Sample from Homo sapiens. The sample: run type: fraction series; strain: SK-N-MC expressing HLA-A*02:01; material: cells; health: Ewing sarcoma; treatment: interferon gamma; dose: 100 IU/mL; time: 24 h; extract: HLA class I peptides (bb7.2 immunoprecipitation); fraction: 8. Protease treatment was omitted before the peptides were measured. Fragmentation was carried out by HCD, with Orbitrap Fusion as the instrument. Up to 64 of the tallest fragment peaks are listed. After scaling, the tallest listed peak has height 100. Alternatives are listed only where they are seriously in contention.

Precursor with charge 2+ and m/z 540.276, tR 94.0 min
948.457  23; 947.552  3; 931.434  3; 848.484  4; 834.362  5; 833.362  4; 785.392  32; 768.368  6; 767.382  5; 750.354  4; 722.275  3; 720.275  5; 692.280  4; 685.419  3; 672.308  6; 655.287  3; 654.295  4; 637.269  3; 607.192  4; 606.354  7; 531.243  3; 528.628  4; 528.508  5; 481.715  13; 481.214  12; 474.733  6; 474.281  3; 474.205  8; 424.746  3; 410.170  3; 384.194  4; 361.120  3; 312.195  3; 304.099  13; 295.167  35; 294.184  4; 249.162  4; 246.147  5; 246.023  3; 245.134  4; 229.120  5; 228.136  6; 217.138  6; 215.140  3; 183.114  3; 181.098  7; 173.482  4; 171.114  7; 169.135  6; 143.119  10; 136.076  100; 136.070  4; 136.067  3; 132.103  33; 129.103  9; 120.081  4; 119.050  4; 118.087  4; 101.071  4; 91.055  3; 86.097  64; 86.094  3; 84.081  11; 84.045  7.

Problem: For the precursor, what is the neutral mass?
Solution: 1078.537 Da [(m/z − 1.00728) × 2].

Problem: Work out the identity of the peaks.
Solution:
y1	132.103
y2	295.167
y5	606.354
b2	245.134
b4	474.205
b6	672.308
b7	785.392
b8	948.457
b6-H2O	654.295
b6-NH3	655.287
b7-H2O	767.382
b7-NH3	768.368
b8-NH3	931.434
a2	217.138
int. TL	215.140
int. PTL-H2O	294.184
int. PTL	312.195
int. MDN	361.120
imm. L/I	86.097
imm. Y	136.076

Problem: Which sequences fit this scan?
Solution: LMDNPTLYL [high]

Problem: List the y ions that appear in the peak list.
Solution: y1, y2 and y5.